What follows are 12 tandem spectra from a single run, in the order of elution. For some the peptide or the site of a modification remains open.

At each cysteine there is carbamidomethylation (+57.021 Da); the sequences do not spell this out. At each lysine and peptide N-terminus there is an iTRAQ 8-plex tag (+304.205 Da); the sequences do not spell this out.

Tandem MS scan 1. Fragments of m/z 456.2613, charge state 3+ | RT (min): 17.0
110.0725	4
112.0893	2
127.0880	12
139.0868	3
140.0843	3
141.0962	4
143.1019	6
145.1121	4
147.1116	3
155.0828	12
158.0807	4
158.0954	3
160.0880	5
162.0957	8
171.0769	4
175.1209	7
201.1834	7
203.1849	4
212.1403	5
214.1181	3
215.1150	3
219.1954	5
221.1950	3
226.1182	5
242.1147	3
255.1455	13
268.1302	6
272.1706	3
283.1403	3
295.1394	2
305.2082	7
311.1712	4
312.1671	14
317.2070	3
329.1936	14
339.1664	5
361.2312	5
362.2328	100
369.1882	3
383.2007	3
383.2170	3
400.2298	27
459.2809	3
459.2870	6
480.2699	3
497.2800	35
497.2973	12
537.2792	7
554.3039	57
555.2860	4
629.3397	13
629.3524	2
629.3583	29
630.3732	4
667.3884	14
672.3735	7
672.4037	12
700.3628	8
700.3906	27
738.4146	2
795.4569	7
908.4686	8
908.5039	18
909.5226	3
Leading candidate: unassigned

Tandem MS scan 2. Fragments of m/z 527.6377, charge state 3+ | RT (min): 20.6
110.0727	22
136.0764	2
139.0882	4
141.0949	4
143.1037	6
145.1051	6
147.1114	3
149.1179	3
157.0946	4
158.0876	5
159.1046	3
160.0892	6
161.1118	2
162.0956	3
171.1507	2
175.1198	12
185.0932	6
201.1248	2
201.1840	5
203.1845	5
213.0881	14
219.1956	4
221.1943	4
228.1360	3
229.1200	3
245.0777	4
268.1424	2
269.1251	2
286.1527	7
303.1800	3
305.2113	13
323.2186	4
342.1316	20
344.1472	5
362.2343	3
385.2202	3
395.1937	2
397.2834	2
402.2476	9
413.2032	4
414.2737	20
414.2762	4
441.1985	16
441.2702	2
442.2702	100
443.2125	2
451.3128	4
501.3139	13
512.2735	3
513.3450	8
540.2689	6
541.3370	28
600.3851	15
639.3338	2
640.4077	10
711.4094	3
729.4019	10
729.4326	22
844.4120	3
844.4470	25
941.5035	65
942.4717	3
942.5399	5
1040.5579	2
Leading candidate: not identified

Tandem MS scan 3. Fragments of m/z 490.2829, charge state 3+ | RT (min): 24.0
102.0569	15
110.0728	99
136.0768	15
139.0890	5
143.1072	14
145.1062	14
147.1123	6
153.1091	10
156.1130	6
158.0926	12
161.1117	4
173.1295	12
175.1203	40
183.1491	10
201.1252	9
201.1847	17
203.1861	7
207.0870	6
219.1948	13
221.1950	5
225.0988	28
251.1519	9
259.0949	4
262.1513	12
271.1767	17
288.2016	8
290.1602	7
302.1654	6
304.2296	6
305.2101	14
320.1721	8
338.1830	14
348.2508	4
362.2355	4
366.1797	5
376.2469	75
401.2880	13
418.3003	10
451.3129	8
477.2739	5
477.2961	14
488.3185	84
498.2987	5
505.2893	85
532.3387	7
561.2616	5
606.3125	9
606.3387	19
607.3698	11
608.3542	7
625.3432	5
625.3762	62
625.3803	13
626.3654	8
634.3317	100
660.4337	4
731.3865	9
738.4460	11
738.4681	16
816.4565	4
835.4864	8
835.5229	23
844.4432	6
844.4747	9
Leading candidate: AEEPKMR [50%]
Assignments: 158.09 y1-NH3; 175.12 y1; 305.21 whole tag; 348.25 a1; 376.25 b1; 477.30 a2; 505.29 b2; 606.34 a3; 634.33 b3; 731.39 b4; 738.47 y3; 835.52 y4

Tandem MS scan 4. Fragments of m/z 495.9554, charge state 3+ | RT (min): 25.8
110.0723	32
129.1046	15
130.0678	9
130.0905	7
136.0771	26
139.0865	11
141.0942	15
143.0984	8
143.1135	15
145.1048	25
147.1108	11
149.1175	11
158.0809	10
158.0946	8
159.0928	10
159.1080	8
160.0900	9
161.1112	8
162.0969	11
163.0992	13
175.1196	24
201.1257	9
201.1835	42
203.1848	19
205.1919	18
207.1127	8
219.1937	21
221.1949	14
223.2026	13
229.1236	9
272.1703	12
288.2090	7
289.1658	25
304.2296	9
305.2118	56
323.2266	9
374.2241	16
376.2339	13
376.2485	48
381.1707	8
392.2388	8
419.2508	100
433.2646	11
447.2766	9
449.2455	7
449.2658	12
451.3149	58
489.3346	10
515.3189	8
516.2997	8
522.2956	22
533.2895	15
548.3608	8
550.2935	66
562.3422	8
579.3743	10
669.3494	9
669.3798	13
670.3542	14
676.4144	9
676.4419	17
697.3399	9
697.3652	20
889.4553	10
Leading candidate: NMFLPQK [90%]
Monoisotopic mass: 1484.8635 Da; Species: Felis catus
Assignments: 305.21 whole tag; 419.25 b1; 451.31 y1; 522.30 a2; 550.29 b2; 562.34 y2-NH3; 579.37 y2; 669.38 a3; 676.44 y3; 697.37 b3

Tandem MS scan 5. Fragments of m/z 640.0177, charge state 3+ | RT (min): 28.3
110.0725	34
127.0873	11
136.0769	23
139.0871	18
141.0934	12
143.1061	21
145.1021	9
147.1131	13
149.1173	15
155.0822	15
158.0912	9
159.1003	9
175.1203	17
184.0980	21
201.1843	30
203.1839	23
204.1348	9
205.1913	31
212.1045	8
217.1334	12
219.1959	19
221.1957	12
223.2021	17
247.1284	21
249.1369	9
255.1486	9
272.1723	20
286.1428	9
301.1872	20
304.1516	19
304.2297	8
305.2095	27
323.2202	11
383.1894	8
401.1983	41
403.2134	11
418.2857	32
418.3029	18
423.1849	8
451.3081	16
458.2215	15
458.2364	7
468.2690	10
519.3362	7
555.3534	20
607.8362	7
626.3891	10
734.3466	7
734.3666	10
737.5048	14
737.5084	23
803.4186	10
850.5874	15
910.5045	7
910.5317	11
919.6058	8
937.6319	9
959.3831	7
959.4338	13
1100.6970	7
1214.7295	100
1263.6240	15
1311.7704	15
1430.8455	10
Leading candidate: IHAFVQDTTLSEPR [90%]
Monoisotopic mass: 1917.0263 Da; Species: Felis catus
Assignments: 110.07 imm H; 158.09 y1-NH3; 175.12 y1; 255.15 y2-NH3; 272.17 y2; 418.30 b1; 555.35 b2; 626.39 b3; 803.42 y7

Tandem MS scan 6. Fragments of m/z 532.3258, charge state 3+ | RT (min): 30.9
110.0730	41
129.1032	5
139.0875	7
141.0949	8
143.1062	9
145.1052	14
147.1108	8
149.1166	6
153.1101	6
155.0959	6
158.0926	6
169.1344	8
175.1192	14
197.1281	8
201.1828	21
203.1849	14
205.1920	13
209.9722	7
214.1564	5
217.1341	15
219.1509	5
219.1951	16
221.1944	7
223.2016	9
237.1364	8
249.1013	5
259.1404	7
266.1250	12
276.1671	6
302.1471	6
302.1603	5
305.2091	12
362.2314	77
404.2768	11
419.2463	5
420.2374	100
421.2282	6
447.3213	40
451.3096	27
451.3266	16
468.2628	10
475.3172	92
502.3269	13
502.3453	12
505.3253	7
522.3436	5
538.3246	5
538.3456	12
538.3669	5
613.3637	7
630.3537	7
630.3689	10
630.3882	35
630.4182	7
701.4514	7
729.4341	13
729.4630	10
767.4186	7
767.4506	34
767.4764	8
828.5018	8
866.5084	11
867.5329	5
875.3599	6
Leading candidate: DIPVVHQLLTR [90%]
Monoisotopic mass: 1593.9509 Da; Species: Felis catus
Assignments: 110.07 imm H; 158.09 y1-NH3; 175.12 y1; 259.14 y2-NH3; 276.17 y2; 305.21 whole tag; 420.24 b1; 502.33 y4; 505.33 a2; 613.36 y5-NH3; 630.37 b3; 630.39 y5; 729.43 b4; 767.45 y6; 828.50 b5; 866.51 y7

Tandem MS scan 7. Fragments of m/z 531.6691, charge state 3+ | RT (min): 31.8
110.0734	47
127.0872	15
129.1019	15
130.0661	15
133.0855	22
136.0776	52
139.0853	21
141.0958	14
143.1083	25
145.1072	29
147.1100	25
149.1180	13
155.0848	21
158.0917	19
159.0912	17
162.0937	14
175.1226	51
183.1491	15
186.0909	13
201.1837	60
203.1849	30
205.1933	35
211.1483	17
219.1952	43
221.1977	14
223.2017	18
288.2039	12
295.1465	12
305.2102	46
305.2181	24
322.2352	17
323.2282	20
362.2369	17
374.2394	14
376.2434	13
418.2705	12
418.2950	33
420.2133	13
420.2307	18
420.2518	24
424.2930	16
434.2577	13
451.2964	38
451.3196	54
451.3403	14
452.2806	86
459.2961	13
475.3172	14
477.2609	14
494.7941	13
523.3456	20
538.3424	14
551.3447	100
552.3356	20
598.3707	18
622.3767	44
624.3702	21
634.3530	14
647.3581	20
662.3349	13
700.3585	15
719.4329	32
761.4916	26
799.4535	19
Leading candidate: FVPLLPGNK [75%]
Assignments: 305.21 whole tag; 424.29 a1; 451.32 y1; 452.28 b1; 523.35 a2; 551.34 b2; 622.38 y3; 719.43 y4; 761.49 b4

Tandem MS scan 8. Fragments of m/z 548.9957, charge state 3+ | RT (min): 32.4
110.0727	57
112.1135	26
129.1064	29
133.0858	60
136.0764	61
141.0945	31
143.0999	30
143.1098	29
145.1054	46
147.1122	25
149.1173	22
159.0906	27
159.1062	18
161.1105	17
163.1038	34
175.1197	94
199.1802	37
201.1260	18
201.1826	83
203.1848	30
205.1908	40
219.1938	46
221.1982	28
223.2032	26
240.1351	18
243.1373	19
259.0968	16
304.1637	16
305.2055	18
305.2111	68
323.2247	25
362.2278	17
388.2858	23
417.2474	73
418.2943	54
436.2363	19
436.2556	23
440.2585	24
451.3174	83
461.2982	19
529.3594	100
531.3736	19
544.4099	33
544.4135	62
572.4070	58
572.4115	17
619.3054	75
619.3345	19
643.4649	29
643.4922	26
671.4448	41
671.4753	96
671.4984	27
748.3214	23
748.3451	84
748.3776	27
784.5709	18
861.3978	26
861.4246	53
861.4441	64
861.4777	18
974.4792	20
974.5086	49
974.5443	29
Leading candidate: no confident match

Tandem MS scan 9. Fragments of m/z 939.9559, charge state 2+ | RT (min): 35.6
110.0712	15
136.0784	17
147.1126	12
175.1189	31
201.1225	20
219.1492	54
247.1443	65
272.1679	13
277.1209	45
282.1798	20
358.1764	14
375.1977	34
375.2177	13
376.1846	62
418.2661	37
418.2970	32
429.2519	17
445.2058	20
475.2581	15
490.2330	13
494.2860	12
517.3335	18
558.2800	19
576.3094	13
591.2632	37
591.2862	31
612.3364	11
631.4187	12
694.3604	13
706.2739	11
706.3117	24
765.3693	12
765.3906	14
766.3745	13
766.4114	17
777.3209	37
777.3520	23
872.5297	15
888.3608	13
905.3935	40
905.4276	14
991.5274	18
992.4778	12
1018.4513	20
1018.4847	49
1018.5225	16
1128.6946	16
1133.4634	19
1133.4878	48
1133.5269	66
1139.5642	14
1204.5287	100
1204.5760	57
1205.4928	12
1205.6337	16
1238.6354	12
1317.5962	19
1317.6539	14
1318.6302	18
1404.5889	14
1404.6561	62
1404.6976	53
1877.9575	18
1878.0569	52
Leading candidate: unknown

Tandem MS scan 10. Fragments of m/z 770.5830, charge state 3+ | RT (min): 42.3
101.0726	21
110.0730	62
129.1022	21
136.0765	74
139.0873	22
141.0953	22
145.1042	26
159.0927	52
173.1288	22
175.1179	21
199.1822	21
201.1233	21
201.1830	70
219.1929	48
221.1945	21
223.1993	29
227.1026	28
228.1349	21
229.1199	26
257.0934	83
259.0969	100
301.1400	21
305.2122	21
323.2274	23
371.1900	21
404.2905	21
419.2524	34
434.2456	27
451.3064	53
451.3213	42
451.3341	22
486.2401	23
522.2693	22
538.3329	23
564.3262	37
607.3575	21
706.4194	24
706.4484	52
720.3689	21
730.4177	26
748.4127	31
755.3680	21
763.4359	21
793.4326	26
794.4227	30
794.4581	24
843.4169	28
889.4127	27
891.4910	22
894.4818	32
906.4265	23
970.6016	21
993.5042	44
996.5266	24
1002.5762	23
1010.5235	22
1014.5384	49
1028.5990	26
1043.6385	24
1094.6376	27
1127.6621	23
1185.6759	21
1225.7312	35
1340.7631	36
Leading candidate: no reliable match

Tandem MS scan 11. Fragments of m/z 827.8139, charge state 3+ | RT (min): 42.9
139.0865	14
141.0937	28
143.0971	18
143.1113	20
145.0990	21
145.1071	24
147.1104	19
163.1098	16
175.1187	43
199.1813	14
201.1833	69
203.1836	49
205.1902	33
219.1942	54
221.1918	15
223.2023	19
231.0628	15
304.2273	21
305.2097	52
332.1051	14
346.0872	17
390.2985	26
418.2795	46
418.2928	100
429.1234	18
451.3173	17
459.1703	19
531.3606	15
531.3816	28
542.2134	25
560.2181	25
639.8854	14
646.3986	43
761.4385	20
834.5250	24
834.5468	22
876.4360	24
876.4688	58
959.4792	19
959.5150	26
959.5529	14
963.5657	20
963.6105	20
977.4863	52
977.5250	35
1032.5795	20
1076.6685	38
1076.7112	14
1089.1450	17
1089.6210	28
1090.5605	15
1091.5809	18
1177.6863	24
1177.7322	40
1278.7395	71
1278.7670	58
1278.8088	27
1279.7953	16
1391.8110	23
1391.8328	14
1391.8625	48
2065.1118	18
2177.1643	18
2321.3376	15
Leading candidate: ILDDDTIITTLENLKR [99%]
Monoisotopic mass: 2480.4311 Da; Species: Felis catus
Assignments: 175.12 y1; 346.09 DDD internal; 390.30 a1; 418.29 b1; 459.17 LDDD internal; 531.38 b2; 639.89 y8^2; 646.40 b3; 761.44 b4; 834.55 y4; 876.47 b5; 959.52 b6-H2O; 977.53 b6; 1032.58 y15^2; 1076.67 y6; 1177.73 y7; 1278.77 y8; 1391.86 y9

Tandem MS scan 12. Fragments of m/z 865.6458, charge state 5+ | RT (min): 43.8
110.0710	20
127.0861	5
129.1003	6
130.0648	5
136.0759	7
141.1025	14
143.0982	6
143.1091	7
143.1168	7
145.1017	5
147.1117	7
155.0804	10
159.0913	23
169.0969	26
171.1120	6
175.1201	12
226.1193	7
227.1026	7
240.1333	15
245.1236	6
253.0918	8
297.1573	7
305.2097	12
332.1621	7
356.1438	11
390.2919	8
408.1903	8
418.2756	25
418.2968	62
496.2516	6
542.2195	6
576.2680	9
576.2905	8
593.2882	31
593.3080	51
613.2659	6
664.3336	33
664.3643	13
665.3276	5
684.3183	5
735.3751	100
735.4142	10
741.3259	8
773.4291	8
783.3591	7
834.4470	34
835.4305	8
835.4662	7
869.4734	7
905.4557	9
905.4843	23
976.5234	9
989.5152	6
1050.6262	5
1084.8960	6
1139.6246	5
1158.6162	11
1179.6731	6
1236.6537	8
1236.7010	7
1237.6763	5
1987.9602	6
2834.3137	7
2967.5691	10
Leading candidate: LPEEWAQWFGHSGWPGYVRPLPAVEGPAAVAAPAYSR [90%]
Monoisotopic mass: 4323.1961 Da
Assignments: 110.07 imm H; 127.09 PG-CO internal; 136.08 imm Y; 141.10 PA-CO internal; 143.12 AV-CO internal; 155.08 PG internal; 159.09 imm W; 169.10 PA internal; 171.11 AV internal; 175.12 y1; 226.12 GPA internal; 227.10 PE internal; 240.13 PAA internal; 245.12 y2-NH3; 297.16 y5^2; 332.16 PAY internal; 356.14 PEE internal; 408.19 y3-NH3; 418.30 b1; 496.25 y4; 576.27 y5-NH3; 593.31 y5; 613.27 PEEWA internal; 664.33 y6; 735.38 y7; 741.33 PEEWAQ internal; 773.43 b4; 834.45 y8; 905.48 y9; 976.52 y10; 989.52 b23^3; 1158.62 b7

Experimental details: The sample analysed here came from Felis catus. Recorded for this sample: time: 7 days post-infection. Digest: trypsin. MS/MS acquired on TripleTOF 5600.